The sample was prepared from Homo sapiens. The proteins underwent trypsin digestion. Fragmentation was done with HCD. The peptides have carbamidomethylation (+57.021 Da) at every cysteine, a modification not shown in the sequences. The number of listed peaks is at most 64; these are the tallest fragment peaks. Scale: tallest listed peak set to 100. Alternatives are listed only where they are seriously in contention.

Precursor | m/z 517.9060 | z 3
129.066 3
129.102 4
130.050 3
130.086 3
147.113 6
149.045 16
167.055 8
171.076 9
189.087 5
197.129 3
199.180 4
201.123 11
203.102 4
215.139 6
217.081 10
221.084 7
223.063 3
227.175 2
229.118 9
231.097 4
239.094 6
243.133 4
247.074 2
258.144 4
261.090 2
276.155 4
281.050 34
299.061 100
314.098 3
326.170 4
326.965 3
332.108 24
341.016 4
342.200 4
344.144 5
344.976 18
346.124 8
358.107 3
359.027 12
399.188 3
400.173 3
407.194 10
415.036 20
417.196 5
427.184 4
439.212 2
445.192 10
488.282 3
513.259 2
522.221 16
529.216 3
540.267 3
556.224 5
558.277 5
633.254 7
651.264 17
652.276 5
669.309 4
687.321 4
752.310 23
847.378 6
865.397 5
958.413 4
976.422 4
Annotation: 147.113 -> y1 +K; 276.155 -> y2 +E; 407.194 -> y3 +M; 522.221 -> y4 +D; 651.264 -> y5 +E; 752.310 -> y6 +T; 865.397 -> y7 +L; 217.081 -> b2 +TD; 332.108 -> b3 +D; 445.192 -> b4 +L; 558.277 -> b5 +L; 687.321 -> b6 +E; 129.102 -> y1-18; 130.086 -> y1-17; 258.144 -> y2-18; 633.254 -> y5-18; 847.378 -> y7-18; 976.422 -> y8-18; 314.098 -> b3-18; 427.184 -> b4-18; 540.267 -> b5-18; 669.309 -> b6-18; 189.087 -> a2; 417.196 -> a4; 342.200 -> internal DLL; 344.144 -> internal DDL; 346.124 -> internal TED
Sequence: TDDLLELTEDMEK
Confidence: near certain, 99%
Other possibilities: n/a
Theoretical neutral mass: 1550.7022 Da; From protein: Sentrin-specific protease 2 (SENP2, Q9HC62); Residues: 362-374; Taxon: Homo sapiens; Precursor neutral mass: 1550.696 Da